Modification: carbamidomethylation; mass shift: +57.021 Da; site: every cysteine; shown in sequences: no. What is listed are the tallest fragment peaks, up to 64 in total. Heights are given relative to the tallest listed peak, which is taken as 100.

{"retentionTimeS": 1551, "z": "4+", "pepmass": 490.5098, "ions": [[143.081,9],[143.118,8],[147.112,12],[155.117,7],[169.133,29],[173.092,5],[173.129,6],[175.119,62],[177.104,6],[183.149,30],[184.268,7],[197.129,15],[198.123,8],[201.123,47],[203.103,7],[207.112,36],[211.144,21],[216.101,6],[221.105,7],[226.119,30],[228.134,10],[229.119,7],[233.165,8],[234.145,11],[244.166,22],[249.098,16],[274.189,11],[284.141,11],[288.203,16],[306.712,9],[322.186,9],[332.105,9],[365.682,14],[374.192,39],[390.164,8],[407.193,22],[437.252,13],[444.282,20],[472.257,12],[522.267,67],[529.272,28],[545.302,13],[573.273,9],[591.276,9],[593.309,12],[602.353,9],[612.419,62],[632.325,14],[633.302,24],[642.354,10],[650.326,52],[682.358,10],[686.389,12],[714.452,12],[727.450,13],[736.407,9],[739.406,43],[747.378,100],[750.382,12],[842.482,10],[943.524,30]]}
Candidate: KYDPSTQPVTDDPVKIR 0.99
Formula: C86H139N23O29 | Calculated monoisotopic mass: 1958.0109 Da | Precursor mass error: -0.4 ppm | Explained intensity: 22% | Backbone bonds with an ion: 8 of 16 | Protein match: La protein (MMYC01_203680, A0A175W6L2) | Residues: 82-98 | Taxon: Madurella mycetomatis | Measured neutral mass: 1958.010 Da | Residues whose order the peaks leave open: K1-D3, P4-S5, T6-V9, P13-K15
Fragment annotation: 175.119 y1 | 612.419 y5 | 943.524 y8 | 407.193 b3 | 288.203 y2 | 727.450 y6 | 472.257 y8++ | 842.482 y7 | 573.273 b5-H2O | 306.712 y5++ | 591.276 b5 | 390.164 b3-NH3

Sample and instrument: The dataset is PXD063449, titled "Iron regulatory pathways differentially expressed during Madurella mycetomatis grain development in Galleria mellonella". The sample was obtained from Madurella mycetomatis. Madurella mycetomatis grain formation was studied in a Galleria mellonella larval infection model by transcriptomics. Experimental condition: strain: MM55; material: mycelia; treatment: iron limitation; time: 7 days; medium: iron-deplete yeast nitrogen base with glucose and glutamine, pH 6.5; extract: SDS lysate, FASP tryptic digest. Digestion protease: trypsin. The spectra come from Q Exactive, and fragmentation was by HCD.